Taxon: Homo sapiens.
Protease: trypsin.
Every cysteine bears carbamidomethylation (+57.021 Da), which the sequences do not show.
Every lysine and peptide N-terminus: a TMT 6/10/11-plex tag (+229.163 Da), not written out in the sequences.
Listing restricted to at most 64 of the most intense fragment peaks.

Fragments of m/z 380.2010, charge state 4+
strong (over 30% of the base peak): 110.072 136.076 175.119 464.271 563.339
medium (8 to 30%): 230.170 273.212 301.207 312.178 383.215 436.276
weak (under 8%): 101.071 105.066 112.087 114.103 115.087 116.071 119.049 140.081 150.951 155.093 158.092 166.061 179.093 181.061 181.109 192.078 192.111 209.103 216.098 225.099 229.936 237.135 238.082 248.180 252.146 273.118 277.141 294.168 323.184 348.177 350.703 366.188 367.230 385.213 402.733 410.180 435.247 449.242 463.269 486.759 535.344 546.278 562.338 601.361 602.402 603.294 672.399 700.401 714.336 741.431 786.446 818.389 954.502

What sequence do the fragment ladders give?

The 4+ precursor at m/z 380.2010 corresponds to a neutral mass of 1516.775 Da.

y-ion series, C-terminus onward, starting at 19.018 (water plus a proton):
y1 175.119: +156.101 = R
y2 312.178: +137.059 = H
y3 383.215: +71.037 = A
y4 546.278: +163.063 = Y
y5 603.294: +57.016 = G
y7 818.389: +215.095 = a gap consistent with N + T, or Q + S
Final y -> MH+: 699.39 = an open gap

With a proton (1.007) as the starting point, the b ladder from the N-terminus reads:
b1 301.207: +300.200 = A with the terminal +229.16
b2 464.271: +163.064 = Y
b3 563.339: +99.068 = V
b4 700.401: +137.062 = H

Together the steps give AYVH<215.095>GYAHR, with each open stretch written as its mass.

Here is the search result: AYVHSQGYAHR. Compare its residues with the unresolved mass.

215.095 Da is SQ, whose residues add up to 215.091.
The peptide's calculated mass is 1516.774 Da.

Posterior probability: 99%
Fragment assignments:
101.07	Imm-Q
110.07	Imm-H
112.09	Imm-R-NH3
136.08	Imm-Y
158.09	y1-NH3
175.12	y1
181.11	int(AH-CO)
192.11	y3²⁺
209.10	int(AH)
216.10	int(SQ)
225.10	int(HS)
230.17	cleaved tag
237.14	int(VH)
273.12	int(SQG)
273.21	a1
294.17	y2-H2O
301.21	b1
312.18	y2
350.70	b4²⁺
383.22	y3
385.21	b5-H2O²⁺
410.18	int(HSQG)
436.28	a2
449.24	b6-H2O²⁺
464.27	b2
486.76	b7²⁺
535.34	a3
546.28	y4
563.34	b3
603.29	y5
672.40	a4
700.40	b4
714.34	y6-NH3
818.39	y7
954.50	b7-H2O